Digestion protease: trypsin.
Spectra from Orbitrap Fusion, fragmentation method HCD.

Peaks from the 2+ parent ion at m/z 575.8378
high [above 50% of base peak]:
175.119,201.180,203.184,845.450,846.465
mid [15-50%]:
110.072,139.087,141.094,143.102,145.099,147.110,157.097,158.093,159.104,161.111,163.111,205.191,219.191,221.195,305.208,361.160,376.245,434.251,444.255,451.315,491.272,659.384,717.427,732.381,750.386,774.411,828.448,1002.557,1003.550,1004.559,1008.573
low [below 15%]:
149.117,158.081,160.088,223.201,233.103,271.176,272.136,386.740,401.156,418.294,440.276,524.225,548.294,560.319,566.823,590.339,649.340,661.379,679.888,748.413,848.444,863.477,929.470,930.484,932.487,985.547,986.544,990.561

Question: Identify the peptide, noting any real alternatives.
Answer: (itraq8)-ENTTLLR, secure

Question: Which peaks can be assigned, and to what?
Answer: 158.093 = y1-NH3; 175.119 = y1; 271.176 = y2-NH3; 305.208 = whole tag; 434.251 = b1; 548.294 = b2; 566.823 = precursor-H2O++; 649.340 = b3; 717.427 = y6; 732.381 = b4-H2O; 750.386 = b4; 845.450 = b5-H2O; 863.477 = b5

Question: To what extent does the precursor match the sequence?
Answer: Calculated m/z: 575.8403; error: -4.3 ppm.

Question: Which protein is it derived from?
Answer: Leiomodin-2 (A0A8D1MN60), residues 325 to 331; it is shared, with other genes numbering 3.

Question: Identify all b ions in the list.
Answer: b1, b2, b3, b4 and b5.

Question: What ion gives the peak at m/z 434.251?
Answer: Ion b1 is the peak at m/z 434.251: the first residue (E), charge 1+.